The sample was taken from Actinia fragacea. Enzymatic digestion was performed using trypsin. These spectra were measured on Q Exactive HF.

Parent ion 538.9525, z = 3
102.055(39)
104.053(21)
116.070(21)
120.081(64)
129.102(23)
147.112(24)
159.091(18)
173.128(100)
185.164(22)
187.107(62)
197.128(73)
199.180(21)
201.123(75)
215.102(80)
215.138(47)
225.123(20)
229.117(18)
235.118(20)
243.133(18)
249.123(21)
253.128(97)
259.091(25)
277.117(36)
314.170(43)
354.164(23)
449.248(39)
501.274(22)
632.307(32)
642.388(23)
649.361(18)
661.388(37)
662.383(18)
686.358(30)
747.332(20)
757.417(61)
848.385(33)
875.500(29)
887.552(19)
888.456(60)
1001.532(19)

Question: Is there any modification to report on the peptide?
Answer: No, none.

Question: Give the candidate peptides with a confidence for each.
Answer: ELEELLMDIERPK (prob. 99%)

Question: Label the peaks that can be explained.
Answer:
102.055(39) [a1]
104.053(21) [immonium M]
116.070(21) [n/a]
120.081(64) [n/a]
129.102(23) [y1-H2O]
147.112(24) [y1]
159.091(18) [n/a]
173.128(100) [n/a]
185.164(22) [n/a]
187.107(62) [n/a]
197.128(73) [n/a]
199.180(21) [n/a]
201.123(75) [n/a]
215.102(80) [n/a]
215.138(47) [a2]
225.123(20) [b2-H2O]
229.117(18) [n/a]
235.118(20) [n/a]
243.133(18) [b2]
249.123(21) [n/a]
253.128(97) [n/a]
259.091(25) [n/a]
277.117(36) [n/a]
314.170(43) [n/a]
354.164(23) [b3-H2O]
449.248(39) [n/a]
501.274(22) [y8 2+]
632.307(32) [n/a]
642.388(23) [y5]
649.361(18) [n/a]
661.388(37) [n/a]
662.383(18) [n/a]
686.358(30) [n/a]
747.332(20) [n/a]
757.417(61) [y6]
848.385(33) [n/a]
875.500(29) [n/a]
887.552(19) [n/a]
888.456(60) [y7]
1001.532(19) [y8]

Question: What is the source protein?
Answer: Dystrophin-like (LOC116295253, A0A6P8HTY3, Actinia tenebrosa), residues 1865 to 1877.

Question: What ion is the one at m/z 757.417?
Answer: For m/z 757.417, the assignment is y6: the last 6 residues (DIERPK), charge 1+.